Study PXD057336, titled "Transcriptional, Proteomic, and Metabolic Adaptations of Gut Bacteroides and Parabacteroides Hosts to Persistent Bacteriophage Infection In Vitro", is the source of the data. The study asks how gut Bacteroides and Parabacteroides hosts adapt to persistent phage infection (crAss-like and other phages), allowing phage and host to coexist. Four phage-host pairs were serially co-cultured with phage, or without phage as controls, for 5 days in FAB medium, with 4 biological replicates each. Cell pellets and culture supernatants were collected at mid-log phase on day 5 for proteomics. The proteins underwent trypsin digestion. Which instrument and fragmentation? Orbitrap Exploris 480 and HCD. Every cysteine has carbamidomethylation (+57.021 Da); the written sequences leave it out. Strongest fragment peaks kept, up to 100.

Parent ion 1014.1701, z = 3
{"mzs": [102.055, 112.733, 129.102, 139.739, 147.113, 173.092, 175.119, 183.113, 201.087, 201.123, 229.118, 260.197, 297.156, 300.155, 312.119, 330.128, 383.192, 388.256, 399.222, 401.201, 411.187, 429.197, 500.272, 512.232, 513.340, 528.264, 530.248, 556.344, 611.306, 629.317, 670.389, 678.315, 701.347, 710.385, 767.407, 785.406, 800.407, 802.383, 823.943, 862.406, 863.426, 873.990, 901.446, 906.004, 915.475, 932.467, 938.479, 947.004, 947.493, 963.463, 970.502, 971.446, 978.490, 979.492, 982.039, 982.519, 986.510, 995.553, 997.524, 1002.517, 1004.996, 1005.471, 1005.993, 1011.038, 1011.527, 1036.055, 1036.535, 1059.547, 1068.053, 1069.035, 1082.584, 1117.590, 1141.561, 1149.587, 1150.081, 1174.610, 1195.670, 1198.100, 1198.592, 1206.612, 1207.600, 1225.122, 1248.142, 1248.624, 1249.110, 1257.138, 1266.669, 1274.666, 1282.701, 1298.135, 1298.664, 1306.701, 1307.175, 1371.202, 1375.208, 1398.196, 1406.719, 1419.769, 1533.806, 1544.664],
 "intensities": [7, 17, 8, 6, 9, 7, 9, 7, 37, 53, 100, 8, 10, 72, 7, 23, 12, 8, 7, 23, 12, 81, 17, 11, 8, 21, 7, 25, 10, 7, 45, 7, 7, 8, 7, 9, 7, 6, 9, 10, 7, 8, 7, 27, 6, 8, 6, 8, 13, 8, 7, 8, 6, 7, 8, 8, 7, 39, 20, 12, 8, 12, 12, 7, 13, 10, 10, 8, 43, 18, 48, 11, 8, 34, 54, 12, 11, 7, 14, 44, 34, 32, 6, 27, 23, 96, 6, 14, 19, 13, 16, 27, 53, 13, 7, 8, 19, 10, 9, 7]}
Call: VEAEVTNYNQM[Oxidation]VLNHSISPLDNPAQIK [confident, 99%]
Modifications: oxidation on M11
Molecular formula: C131H210N36O45S
Matched intensity: 70%
Cleavages seen: 22 of 26
What each peak is: 229.118: b(2) | 1257.138: y(22) 2+ | 429.197: b(4) | 300.155: b(3) | 1150.081: y(20) 2+ M+1 | 201.123: a(2) | 1082.584: y(10) | 670.389: y(6) | 1206.612: y(21) 2+ | 1068.053: y(19) 2+ | 995.553: y(9) | 201.087: int EA | 1149.587: y(20) 2+ | 1225.122: y(22)-CH4SO 2+ | 1248.624: y(22)-NH3 2+ | 556.344: y(5) | 401.201: a(4) | 330.128: int EAE | 528.264: b(5) | 1282.701: y(12) | 1406.719: y(25) 2+ | 500.272: a(5) | 1198.592: y(21)-NH3 2+ M+1 | 1371.202: y(24) 2+ | 1298.135: y(23)-NH3 2+ | 1002.517: y(18)-NH3 2+ | 1174.610: y(21)-CH4SO 2+ | 411.187: b(4)-H2O | 1117.590: y(20)-CH4SO 2+ | 1195.670: y(11) | 1419.769: y(13) | 1036.055: y(19)-CH4SO 2+ | 297.156: int PAQ | 611.306: b(6)-H2O | 1533.806: y(14) | 785.406: y(7) | 823.943: y(15) 2+ | 147.113: y(1) | 1059.547: y(19)-NH3 2+ | 129.102: y(1)-H2O | 260.197: y(2) | 388.256: y(3) | 1398.196: y(25)-NH3 2+ | 947.004: y(17) 2+ | 971.446: b(17)-NH3 2+ | 710.385: y(13) 2+ | 1011.038: y(18) 2+ | 312.119: int EAE-H2O | 767.407: y(14) 2+ | 1198.100: y(21)-NH3 2+ | 629.317: b(6) | 173.092: int EA-CO | 102.055: imm. E | 1248.142: y(22)-H2O 2+ | 938.479: y(17)-NH3 2+